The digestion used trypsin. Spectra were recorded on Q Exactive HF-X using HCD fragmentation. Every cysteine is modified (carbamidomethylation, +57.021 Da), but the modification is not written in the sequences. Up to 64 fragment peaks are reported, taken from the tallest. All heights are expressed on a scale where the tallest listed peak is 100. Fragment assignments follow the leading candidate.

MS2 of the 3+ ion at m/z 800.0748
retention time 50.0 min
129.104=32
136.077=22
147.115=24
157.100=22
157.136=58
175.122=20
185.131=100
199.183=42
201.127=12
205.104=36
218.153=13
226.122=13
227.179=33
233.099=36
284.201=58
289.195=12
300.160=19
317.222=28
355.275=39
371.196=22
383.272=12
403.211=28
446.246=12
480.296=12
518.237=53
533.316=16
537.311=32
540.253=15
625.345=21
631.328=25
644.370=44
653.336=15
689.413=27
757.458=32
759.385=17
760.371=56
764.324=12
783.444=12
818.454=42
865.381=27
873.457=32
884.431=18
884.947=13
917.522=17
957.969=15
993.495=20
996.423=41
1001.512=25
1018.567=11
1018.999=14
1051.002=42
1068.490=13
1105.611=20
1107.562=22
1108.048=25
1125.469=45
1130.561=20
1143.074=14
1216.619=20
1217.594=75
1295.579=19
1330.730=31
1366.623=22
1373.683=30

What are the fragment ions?
y1 +K = 147.12, y2 +A = 218.15, y3 +A = 289.20, y5 +ML = 533.32, y7 +GV = 689.41, y8 +E = 818.45, y9 +V = 917.52, y10 +T = 1018.57, y11 +S = 1105.61, y13 +PQ = 1330.73, y19++ = 957.97, y20++ +A = 993.50, y21++ +D = 1051.00, y23++ +AI = 1143.07, b2 +IA = 185.13, b6 = 631.33, b11 = 1068.49, y1-H2O = 129.10, y2-NH3 = 201.13, y21-CH4SO++ = 1019.00, a2 = 157.14, AID internal = 300.16, AIDA internal = 371.20

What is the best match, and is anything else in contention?
- IAIDAM(+15.99)GGDHAPQSTVEGVMLAAK [very strong]
Probable co-eluting peptide: TMAGLEMTEEMAER [z=2] - y1 = 175.12, b2 = 233.10, y7 = 865.38, y8 = 996.42, y9 = 1125.47, y11 = 1295.58, y12 = 1366.62